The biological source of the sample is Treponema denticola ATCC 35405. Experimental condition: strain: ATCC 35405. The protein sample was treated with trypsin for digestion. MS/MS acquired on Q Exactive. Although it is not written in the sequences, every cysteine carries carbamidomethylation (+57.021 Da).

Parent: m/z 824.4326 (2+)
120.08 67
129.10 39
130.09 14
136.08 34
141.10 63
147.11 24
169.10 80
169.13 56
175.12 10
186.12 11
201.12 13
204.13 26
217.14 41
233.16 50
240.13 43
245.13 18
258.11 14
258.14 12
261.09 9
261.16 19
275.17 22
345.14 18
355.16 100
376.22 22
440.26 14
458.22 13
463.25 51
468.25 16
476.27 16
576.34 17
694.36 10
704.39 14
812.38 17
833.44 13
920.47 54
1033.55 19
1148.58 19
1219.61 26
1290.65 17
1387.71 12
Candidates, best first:
* IFPAADISEQISTAGK [99%]
Elemental formula: C73H118N18O25; Monoisotopic mass: 1646.8516 Da; Share of listed intensity explained: 83%; Neutral mass: 1646.851 Da; Order taken from the database: I1-F2
Peak identities: [(355.16, "int. PAAD"), (169.10, "int. PA"), (120.08, "F immonium"), (141.10, "int. PA-CO"), (920.47, "y9"), (463.25, "y5"), (233.16, "a2"), (240.13, "int. PAA"), (129.10, "y1-H2O"), (204.13, "y2"), (1219.61, "y12"), (147.11, "y1"), (275.17, "y3"), (376.22, "y4"), (1148.58, "y11"), (1033.55, "y10"), (261.16, "b2"), (245.13, "int. FP"), (345.14, "int. SEQ"), (576.34, "y6"), (1290.65, "y13"), (468.25, "int. PAADI"), (130.09, "y1-NH3"), (258.11, "int. EQ"), (704.39, "y7"), (458.22, "int. ISEQ"), (833.44, "y8"), (201.12, "int. IS"), (1387.71, "y14"), (258.14, "y3-NH3"), (186.12, "y2-H2O"), (694.36, "y14++")]